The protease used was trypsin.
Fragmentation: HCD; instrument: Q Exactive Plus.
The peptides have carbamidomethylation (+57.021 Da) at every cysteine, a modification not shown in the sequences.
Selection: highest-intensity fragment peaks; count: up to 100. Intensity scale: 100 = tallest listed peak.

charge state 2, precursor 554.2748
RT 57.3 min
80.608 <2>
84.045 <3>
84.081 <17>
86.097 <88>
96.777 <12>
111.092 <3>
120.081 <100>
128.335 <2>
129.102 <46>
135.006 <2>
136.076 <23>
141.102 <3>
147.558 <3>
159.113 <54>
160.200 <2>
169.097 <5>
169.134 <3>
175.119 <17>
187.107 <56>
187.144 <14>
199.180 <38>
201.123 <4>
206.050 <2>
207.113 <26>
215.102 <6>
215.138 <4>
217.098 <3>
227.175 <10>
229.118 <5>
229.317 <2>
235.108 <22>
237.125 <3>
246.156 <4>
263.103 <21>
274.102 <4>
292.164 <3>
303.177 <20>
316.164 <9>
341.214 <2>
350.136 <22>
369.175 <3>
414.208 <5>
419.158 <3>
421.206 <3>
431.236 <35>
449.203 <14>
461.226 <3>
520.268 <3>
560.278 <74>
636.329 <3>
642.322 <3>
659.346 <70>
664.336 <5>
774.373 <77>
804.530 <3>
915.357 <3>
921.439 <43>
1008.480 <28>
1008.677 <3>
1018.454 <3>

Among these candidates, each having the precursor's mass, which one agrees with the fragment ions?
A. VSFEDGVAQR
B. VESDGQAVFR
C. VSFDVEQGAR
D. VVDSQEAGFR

It is C, VSFDVEQGAR.

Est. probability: 99%
Assignments:
* 84.045 = Imm-E-H2O
* 120.081 = Imm-F
* 159.113 = a2
* 169.097 = b2-H2O
* 175.119 = y1
* 187.107 = b2
* 201.123 = internal-VE-CO
* 207.113 = internal-SF-CO
* 215.102 = internal-DV
* 217.098 = internal-SF-H2O
* 229.118 = internal-VE
* 235.108 = internal-SF
* 246.156 = y2
* 263.103 = internal-FD
* 303.177 = y3
* 316.164 = b3-H2O
* 350.136 = internal-SFD
* 414.208 = y4-NH3
* 421.206 = a4
* 431.236 = y4
* 449.203 = b4
* 461.226 = y8^2
* 560.278 = y5
* 642.322 = y6-NH3
* 659.346 = y6
* 774.373 = y7
* 921.439 = y8
* 1008.480 = y9